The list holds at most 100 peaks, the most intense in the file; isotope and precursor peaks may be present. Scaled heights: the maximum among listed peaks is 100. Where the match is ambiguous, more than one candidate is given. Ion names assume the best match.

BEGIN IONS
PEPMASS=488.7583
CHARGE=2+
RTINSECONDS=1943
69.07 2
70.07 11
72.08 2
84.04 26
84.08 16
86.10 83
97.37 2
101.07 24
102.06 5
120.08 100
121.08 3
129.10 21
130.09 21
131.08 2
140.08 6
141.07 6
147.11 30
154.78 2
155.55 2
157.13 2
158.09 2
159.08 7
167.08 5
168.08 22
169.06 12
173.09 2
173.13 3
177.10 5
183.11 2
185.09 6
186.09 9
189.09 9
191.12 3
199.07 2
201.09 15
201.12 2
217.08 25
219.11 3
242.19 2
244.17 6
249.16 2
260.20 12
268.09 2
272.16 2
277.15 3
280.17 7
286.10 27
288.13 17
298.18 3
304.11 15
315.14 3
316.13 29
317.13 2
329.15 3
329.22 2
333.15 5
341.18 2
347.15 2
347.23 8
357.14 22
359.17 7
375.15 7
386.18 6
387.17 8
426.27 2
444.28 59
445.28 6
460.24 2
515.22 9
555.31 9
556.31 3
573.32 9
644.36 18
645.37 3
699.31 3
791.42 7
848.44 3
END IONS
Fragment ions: 147.11 [y1]; 260.20 [y2]; 347.23 [y3]; 444.28 [y4]; 573.32 [y5]; 644.36 [y6]; 791.42 [y7]; 848.44 [y8]; 186.09 [b2]; 333.15 [b3]; 129.10 [y1-H2O]; 130.09 [y1-NH3]; 242.19 [y2-H2O]; 329.22 [y3-H2O]; 426.27 [y4-H2O]; 555.31 [y5-H2O]; 168.08 [b2-H2O]; 169.06 [b2-NH3]; 315.14 [b3-H2O]; 316.13 [b3-NH3]; 386.18 [b4-H2O]; 387.17 [b4-NH3]; 515.22 [b5-H2O]; 699.31 [b7-H2O]; 101.07 [a1]; 158.09 [a2]; 167.08 [internal PS-H2O]; 173.09 [internal AE-CO]; 173.13 [internal SL-CO]; 183.11 [internal SL-H2O]; 185.09 [internal PS]; 191.12 [internal FA-CO]; 201.09 [internal AE]; 201.12 [internal SL]; 219.11 [internal FA]; 280.17 [internal PSL-H2O]; 298.18 [internal PSL]; 70.07 [P immonium]; 84.04 [E-H2O immonium]; 84.08 [K-NH3 immonium]; 86.10 [L/I immonium]; 102.06 [E immonium]; 120.08 [F immonium]; 121.08 [F immonium iso1]; 317.13 [b3-NH3 iso1]; 445.28 [y4 iso1]; 556.31 [y5-H2O iso1]; 645.37 [y6 iso1]
Matches:
  QGFAEPSLK, 0.99
Calculated mass: 975.5025 Da; Error: -0.5 ppm; Intensity explained: 77%; Backbone bonds with an ion: 8 of 8; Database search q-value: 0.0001

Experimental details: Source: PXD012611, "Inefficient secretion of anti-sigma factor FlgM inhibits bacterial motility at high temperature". In terms of species, the sample is from Escherichia coli. Conditions of this sample: run type: fraction series; material: cells; pool: peptides of all growth temperatures (37°C and 42°C); extract: high pH reversed-phase peptide fraction. The digestion used trypsin. Measured on Q Exactive.